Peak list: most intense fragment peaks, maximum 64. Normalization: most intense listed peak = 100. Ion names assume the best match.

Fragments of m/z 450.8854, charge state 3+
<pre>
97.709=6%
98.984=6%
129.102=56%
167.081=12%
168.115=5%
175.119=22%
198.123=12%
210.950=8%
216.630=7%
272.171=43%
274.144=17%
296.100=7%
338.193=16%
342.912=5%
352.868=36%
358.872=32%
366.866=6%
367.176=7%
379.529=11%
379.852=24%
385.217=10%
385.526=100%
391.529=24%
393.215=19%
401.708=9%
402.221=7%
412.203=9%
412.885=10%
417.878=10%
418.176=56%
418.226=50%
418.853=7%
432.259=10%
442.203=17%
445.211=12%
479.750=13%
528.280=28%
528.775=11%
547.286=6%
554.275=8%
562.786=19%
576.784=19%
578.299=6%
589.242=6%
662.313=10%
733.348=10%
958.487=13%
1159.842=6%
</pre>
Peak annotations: 175.119 [y1] | 432.259 [y3] | 216.630 [y3^2+] | 547.286 [y4] | 274.144 [y4^2+] | 662.313 [y5] | 733.348 [y6] | 367.176 [y6^2+] | 958.487 [y8] | 479.750 [y8^2+] | 528.280 [y9^2+] | 296.100 [b2] | 562.786 [y10-98^2+] | 198.123 [b2-98] | 418.226 [prec-98^3+] | 445.211 [prec-17^3+] | 528.775 [y9^2+ isotope]
Leading candidate: KS[Phospho]PPKADDKER
Confidence: 99%
Mods: phosphorylation on S2 | Chemical formula: C53H92N17O22P | Precursor error: +0.2 ppm | Explained intensity: 30% | Source protein: Peptidyl-prolyl cis-trans isomerase G (Ppig, A2AR02) | Residues: 287-297 | Taxon: Mus musculus | Measured neutral mass: 1349.634 Da

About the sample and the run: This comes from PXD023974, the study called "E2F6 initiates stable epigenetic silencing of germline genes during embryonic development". The sample analysed here came from Mus musculus. Measured on Q Exactive Plus.